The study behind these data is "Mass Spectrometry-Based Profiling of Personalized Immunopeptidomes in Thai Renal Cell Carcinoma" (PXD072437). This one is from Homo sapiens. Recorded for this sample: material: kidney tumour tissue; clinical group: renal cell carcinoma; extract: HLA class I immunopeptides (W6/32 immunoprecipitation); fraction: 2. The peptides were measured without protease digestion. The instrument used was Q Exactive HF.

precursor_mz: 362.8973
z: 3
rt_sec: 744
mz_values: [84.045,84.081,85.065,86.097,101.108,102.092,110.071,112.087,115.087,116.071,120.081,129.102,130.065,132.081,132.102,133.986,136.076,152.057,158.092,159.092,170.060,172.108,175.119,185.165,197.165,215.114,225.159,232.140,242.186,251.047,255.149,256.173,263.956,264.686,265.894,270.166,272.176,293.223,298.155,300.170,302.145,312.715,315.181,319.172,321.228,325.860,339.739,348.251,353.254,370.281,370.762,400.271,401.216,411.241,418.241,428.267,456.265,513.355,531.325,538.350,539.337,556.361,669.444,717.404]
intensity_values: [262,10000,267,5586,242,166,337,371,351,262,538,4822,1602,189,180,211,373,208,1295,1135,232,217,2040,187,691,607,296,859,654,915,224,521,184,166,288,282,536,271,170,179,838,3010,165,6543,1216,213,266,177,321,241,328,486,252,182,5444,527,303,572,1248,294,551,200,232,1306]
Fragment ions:
ion	m/z
y1+	175.119
y2+	232.140
y3+	319.172
y4+	418.241
y5+	531.325
y6+	717.404
b2+	242.186
b3+	370.281
b4+	556.361
b5+	669.444
y1-NH3+	158.092
y2-NH3+	215.114
y3-NH3+	302.145
y4-NH3+	401.216
b2-NH3+	225.159
b3-NH3+	353.254
b4-H2O+	538.350
b4-NH3+	539.337
a1+	101.108
internal WI-CO	272.176
internal WI	300.170
internal KW	315.181
internal LKW	428.267
immonium K-NH3	84.081
immonium L/I	86.097
immonium R-NH3	112.087
immonium W	159.092
Top hit: KLKWIVSGR
Certainty: 99%
Runners-up: none
Modified residues: none | Calculated monoisotopic mass: 1085.6709 Da | Explained intensity: 67% | Bond coverage: 7 of 8 | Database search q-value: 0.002 | From protein: Cyclin-G1 (CCNG1, P51959) | Position in protein: 264-272 | Protein's organism: Homo sapiens | Measured neutral mass: 1085.670 Da